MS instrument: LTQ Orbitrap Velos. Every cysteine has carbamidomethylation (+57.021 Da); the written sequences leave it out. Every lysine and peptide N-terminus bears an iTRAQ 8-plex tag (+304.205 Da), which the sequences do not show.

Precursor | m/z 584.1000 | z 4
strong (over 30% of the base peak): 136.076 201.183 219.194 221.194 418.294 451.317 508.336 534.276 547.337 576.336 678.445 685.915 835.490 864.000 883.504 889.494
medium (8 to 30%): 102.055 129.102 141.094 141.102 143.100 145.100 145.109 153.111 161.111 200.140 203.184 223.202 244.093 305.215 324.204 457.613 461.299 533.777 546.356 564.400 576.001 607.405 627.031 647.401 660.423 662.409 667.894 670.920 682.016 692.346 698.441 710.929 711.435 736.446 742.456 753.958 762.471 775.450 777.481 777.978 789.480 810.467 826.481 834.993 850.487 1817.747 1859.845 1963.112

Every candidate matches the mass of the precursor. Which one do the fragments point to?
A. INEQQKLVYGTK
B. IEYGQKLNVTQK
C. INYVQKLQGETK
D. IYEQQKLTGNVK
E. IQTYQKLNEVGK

E (IQTYQKLNEVGK). The number of matched b and y ions is 2 for A, 4 for B, 2 for C, 3 for D and 14 for E.

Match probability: 99%
Fragment assignments:
451.317	y1
508.336	y2
607.405	y3
736.446	y4
850.487	y5
698.441	y7 2+
762.471	y8 2+
418.294	b1
546.356	b2
647.401	b3
810.467	b4
685.915	b6 2+
742.456	b7 2+
864.000	b9 2+
753.958	y8-NH3 2+
834.993	y9-H2O 2+
835.490	y9-NH3 2+
244.093	int(NE)
789.480	int(KLNE)
102.055	imm. E
136.076	imm. Y
305.215	tag ion